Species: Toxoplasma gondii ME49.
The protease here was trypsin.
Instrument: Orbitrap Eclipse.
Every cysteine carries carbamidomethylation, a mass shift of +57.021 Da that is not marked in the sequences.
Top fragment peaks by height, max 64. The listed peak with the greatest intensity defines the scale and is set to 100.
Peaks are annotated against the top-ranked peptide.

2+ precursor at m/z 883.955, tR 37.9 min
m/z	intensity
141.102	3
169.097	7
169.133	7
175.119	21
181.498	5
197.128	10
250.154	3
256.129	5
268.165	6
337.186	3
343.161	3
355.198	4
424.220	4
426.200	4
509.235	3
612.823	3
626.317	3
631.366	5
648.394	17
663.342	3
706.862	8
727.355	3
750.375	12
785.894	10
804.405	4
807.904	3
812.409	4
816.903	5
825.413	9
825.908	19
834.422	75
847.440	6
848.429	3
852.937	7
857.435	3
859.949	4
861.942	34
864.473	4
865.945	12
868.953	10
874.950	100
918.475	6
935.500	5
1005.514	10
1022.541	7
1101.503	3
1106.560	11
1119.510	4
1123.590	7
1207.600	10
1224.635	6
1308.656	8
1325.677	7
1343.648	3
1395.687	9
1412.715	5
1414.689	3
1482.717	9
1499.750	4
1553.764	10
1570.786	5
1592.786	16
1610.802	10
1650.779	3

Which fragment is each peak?
y1 at 175.119, y5 at 648.394, y7 at 864.473, y8 at 935.500, y9 at 1022.541, y10 at 1123.590, y11 at 1224.635, y11 2+ at 612.823, y12 at 1325.677, y12 2+ at 663.342, y13 at 1412.715, y13 2+ at 706.862, y14 at 1499.750, y14 2+ at 750.375, y15 at 1570.786, y15 2+ at 785.894, y16 2+ at 834.422, b2 at 197.128, b3 at 268.165, b4 at 355.198, b12 at 1119.510, b16 at 1592.786, y5-NH3 at 631.366, y7-NH3 at 847.440, y8-NH3 at 918.475, y9-NH3 at 1005.514, y10-NH3 at 1106.560, y11-NH3 at 1207.600, y12-NH3 at 1308.656, y13-NH3 at 1395.687, y14-NH3 at 1482.717, y15-NH3 at 1553.764, y16-NH3 at 1650.779, y16-H2O 2+ at 825.413, y16-NH3 2+ at 825.908, b3-H2O at 250.154, b4-H2O at 337.186, b5-H2O at 424.220, b7-H2O at 626.317, b8-H2O at 727.355, b12-H2O at 1101.503, a2 at 169.133, p-H2O 2+ at 874.950, int PA-CO at 141.102, int PA at 169.097, int PAS at 256.129, int PASS at 343.161

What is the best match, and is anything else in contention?
VPASSTTTSASEGIFRR - confident, 99%

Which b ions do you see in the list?
b2, b3, b4, b12 and b16.

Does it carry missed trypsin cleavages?
n = 1; after R16.

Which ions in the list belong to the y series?
y1, y5, y7, y8, y9, y10, y11, y12, y13, y14, y15 and y16.

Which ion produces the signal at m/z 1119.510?
The m/z 1119.510 peak is b12, meaning the first 12 residues (VPASSTTTSASE), charge 1+.